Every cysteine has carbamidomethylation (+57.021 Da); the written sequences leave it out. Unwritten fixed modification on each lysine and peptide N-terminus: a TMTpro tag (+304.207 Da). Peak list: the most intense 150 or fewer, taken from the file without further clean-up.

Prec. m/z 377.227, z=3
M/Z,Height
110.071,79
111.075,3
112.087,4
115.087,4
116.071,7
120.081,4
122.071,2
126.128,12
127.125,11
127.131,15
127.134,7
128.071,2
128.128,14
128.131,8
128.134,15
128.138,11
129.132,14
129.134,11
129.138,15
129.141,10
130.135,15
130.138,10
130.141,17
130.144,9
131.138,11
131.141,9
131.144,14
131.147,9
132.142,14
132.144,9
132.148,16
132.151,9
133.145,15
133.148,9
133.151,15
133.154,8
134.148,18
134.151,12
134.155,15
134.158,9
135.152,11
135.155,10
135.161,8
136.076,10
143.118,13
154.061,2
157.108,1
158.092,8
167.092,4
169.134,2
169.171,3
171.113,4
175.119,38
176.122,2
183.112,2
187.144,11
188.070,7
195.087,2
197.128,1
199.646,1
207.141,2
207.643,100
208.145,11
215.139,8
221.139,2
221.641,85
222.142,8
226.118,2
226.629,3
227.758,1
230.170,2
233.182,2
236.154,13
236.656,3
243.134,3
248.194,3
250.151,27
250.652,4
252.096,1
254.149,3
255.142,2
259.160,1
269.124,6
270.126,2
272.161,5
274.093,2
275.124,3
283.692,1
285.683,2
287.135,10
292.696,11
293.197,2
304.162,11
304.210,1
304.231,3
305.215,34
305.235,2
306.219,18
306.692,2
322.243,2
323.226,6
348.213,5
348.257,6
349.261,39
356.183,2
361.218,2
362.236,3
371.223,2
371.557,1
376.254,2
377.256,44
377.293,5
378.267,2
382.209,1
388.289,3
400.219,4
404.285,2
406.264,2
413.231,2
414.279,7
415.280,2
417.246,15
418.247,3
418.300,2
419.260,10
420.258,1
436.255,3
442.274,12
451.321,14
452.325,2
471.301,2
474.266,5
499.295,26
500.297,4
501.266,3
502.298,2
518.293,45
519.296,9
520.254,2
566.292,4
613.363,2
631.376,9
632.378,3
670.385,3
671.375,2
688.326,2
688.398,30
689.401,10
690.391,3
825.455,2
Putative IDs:
* HGLTLER [99%]
Mods: only the fixed ones; Chemical formula: C43[13C]7H85N13[15N]2O14; Calculated mass: 1128.6576 Da; Source protein: Enhancer of mRNA-decapping protein 3 (EDC3, Q96F86); Organism: Homo sapiens; Neutral mass: 1128.659 Da
Peak annotations: [(175.119, "y1"), (304.162, "y2"), (417.246, "y3"), (518.293, "y4"), (631.376, "y5"), (688.398, "y6"), (442.274, "b1"), (221.641, "b1++"), (499.295, "b2"), (250.151, "b2++"), (306.692, "b3++"), (157.108, "y1-H2O"), (158.092, "y1-NH3"), (287.135, "y2-NH3"), (400.219, "y3-NH3"), (501.266, "y4-NH3"), (613.363, "y5-H2O"), (670.385, "y6-H2O"), (671.375, "y6-NH3"), (348.213, "b4-H2O++"), (414.279, "a1"), (471.301, "a2"), (371.223, "precursor-H2O+++"), (143.118, "internal GL-CO"), (171.113, "internal GL"), (187.144, "internal LT-CO"), (197.128, "internal LT-H2O"), (215.139, "internal LT"), (243.134, "internal LE"), (254.149, "internal GLT-H2O"), (272.161, "internal GLT"), (110.071, "imm(H)"), (112.087, "imm(R-NH3)"), (305.215, "tag ion"), (126.128, "reporter"), (127.125, "reporter"), (127.131, "reporter"), (127.134, "reporter"), (128.128, "reporter"), (128.131, "reporter"), (128.134, "reporter"), (128.138, "reporter"), (129.132, "reporter"), (129.134, "reporter"), (129.138, "reporter"), (129.141, "reporter"), (130.135, "reporter"), (130.138, "reporter"), (130.141, "reporter"), (130.144, "reporter"), (131.138, "reporter"), (131.141, "reporter"), (131.144, "reporter"), (131.147, "reporter"), (132.142, "reporter"), (132.144, "reporter"), (132.148, "reporter"), (132.151, "reporter"), (133.145, "reporter"), (133.148, "reporter"), (133.151, "reporter"), (133.154, "reporter"), (134.148, "reporter"), (134.151, "reporter"), (134.155, "reporter"), (134.158, "reporter"), (135.152, "reporter"), (135.155, "reporter"), (135.161, "reporter"), (111.075, "imm(H) isotope"), (176.122, "y1 isotope"), (222.142, "b1++ isotope"), (250.652, "b2++ isotope"), (371.557, "precursor-H2O+++ isotope"), (415.280, "a1 isotope"), (418.247, "y3 isotope"), (500.297, "b2 isotope"), (519.296, "y4 isotope"), (632.378, "y5 isotope"), (689.401, "y6 isotope")]

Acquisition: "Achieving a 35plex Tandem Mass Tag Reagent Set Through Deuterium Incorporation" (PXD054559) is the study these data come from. This one is from Homo sapiens. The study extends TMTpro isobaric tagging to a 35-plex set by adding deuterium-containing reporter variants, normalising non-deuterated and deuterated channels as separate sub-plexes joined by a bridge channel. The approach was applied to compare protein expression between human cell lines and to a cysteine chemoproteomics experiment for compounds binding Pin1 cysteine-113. Sample details: material: cells. The digesting enzyme was trypsin. Precursors were fragmented using HCD.